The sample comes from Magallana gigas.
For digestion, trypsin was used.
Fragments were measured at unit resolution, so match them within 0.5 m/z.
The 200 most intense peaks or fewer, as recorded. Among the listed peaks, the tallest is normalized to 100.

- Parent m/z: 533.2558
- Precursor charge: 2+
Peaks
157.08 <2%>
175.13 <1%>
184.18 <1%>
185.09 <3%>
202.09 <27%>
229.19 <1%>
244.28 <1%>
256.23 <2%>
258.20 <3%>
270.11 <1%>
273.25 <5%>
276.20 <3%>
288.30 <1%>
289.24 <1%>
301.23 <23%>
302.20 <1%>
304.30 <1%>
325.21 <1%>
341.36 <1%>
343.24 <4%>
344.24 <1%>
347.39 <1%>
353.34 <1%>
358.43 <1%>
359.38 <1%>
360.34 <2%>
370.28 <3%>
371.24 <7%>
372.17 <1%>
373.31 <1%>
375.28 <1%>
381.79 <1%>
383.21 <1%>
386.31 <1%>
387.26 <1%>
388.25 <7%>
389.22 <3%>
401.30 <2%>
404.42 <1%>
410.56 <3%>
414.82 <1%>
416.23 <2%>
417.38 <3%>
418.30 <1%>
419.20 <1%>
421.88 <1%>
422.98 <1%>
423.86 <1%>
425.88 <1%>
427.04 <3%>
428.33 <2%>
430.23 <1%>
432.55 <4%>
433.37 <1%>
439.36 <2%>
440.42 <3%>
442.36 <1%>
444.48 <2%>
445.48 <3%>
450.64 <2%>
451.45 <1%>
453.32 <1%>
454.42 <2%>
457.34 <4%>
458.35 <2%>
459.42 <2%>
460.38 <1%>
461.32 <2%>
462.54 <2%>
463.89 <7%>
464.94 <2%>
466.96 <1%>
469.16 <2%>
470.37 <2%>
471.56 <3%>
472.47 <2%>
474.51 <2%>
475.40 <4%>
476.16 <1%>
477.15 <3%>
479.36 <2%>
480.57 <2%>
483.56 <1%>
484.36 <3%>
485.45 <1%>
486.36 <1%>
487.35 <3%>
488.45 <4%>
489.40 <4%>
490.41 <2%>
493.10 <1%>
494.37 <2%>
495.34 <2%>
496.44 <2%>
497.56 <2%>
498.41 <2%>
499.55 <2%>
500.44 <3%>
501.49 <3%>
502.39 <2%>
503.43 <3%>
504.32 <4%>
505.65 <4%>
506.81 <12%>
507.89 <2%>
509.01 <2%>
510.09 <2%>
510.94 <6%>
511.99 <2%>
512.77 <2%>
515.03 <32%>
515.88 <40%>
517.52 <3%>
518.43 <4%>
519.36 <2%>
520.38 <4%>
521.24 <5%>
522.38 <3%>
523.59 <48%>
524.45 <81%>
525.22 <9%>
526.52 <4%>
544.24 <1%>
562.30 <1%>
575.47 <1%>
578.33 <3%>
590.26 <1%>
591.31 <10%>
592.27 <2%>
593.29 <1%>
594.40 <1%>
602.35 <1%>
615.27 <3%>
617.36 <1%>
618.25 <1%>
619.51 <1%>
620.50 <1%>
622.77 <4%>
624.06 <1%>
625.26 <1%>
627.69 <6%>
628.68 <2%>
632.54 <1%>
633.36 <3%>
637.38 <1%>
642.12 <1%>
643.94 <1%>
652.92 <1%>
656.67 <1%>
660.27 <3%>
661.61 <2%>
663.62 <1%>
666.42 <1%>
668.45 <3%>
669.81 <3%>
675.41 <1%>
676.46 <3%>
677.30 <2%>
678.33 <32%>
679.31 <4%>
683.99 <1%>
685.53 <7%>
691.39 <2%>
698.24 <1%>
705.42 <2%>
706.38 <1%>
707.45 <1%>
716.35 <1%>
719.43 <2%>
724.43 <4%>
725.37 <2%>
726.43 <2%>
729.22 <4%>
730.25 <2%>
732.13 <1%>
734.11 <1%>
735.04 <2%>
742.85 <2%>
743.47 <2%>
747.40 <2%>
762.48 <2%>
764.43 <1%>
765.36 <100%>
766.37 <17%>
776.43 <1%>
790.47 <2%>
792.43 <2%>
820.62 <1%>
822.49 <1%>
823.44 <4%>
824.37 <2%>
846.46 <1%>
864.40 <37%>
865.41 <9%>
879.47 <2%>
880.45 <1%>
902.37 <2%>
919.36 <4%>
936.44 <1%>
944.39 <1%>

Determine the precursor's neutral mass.
With 1.00728 as the proton mass, (m/z − 1.00728) × 2 = 1064.497 Da.

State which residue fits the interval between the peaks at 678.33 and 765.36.
The spacing comes out at 87.03. That corresponds to serine (S), residue mass 87.03.

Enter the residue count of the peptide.
10 residues.

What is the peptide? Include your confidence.
- SNVSSSDIEK (confidence 99%)

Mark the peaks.
185.09 b2-NH3, 202.09 b2, 258.20 y2-H2O, 273.25 a3, 276.20 y2, 301.23 b3, 370.28 b4-H2O, 388.25 b4, 389.22 y3, 504.32 y4, 524.45 prec-H2O²⁺, 591.31 y5, 592.27 y5 M+1, 678.33 y6, 679.31 y6 M+1, 747.40 y7-H2O, 765.36 y7, 766.37 y7 M+1, 864.40 y8, 865.41 y8 M+1, 919.36 b9

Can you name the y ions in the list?
y2, y3, y4, y5, y6, y7 and y8.

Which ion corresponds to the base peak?
The ion observed at m/z 765.36 is y7. It represents the last 7 residues (SSSDIEK), charge 1+.

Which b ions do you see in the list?
b2, b3, b4 and b9.